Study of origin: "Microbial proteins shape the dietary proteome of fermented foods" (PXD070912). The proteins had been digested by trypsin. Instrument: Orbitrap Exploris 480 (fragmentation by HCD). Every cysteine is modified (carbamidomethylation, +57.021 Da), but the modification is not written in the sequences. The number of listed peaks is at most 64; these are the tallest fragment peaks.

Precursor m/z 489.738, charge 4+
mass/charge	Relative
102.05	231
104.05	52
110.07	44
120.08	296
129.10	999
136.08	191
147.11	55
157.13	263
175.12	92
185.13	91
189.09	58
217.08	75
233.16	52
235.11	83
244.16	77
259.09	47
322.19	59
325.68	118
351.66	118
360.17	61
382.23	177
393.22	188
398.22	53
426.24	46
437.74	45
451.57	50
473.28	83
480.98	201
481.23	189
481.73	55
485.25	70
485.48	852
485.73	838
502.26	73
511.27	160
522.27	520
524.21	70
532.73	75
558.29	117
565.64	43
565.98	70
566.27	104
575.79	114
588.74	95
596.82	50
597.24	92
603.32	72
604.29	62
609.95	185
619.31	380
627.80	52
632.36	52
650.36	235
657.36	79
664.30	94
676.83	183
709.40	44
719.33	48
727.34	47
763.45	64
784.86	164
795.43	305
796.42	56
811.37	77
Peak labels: 102.05 imm(E), 104.05 imm(M), 120.08 imm(F), 175.12 y1+, 189.09 internal-DT-CO, 217.08 internal-DT, 259.09 internal-EE, 322.19 y2+, 325.68 y5++, 351.66 b6-NH3++, 360.17 b6++, 382.23 y6++, 393.22 y3+, 437.74 y7-H2O++, 485.48 p-NH3++++, 485.73 p-NH3++++ iso1, 502.26 y8-H2O++, 511.27 y8++, 522.27 y4+, 524.21 b9-NH3++, 532.73 b9++, 566.27 y14+++, 575.79 y9++, 588.74 b10-NH3++, 609.95 y15+++, 619.31 y10++, 632.36 y5-H2O+, 650.36 y5+, 676.83 y11++, 719.33 b6+, 727.34 y12++, 763.45 y6+, 784.86 y13++
Sequence: KMKDTDSEEELKEAFR
Probability: 99%
Other possibilities: none close
Chemical formula: C82H134N22O31S; Monoisotopic mass: 1954.9306 Da; Bonds covered: 15 of 15; Observed mass: 1954.923 Da